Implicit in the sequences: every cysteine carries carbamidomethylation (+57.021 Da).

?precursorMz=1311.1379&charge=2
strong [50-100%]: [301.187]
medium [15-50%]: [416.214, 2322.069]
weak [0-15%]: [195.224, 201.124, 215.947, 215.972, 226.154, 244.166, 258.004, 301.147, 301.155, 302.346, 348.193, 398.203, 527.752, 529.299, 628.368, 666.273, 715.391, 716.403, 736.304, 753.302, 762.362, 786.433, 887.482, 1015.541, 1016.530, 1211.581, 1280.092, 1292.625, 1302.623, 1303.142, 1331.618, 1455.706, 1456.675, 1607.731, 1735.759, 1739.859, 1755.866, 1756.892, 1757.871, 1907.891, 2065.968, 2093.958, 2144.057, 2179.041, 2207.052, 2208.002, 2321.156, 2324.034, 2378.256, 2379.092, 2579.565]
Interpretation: SIFMNCLPATRGEEQTASVIDGPK
Confidence: confident, 99%
Other contenders: -
Precursor error: -0.5 ppm | Intensity explained: 52% | Stretches of unproven order: S1-I2, M4-C6, P8-E14, P23-K24
Assigned peaks: {"201.124": "b2", "226.154": "y2-H2O", "244.166": "y2", "301.187": "y3", "348.193": "b3", "398.203": "y4-H2O", "416.214": "y4", "529.299": "y5", "628.368": "y6", "715.391": "y7", "753.302": "b6", "786.433": "y8", "887.482": "y9", "1015.541": "y10", "1302.623": "p-NH3++", "1331.618": "b12-NH3", "1755.866": "y17"}

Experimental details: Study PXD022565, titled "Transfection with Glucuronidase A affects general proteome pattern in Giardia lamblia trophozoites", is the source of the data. Organism of origin: Giardia duodenalis assemblage B. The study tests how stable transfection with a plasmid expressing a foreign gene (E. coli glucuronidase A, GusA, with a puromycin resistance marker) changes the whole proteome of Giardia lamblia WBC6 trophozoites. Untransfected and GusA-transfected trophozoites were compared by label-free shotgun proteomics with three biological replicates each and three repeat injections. Sample conditions: strain: WBC6; material: trophozoites; genotype: wild type (untransfected); medium: modified TYI-S-33. Digestion was done with trypsin. For these measurements the instrument was Q Exactive HF and fragmentation was done by HCD.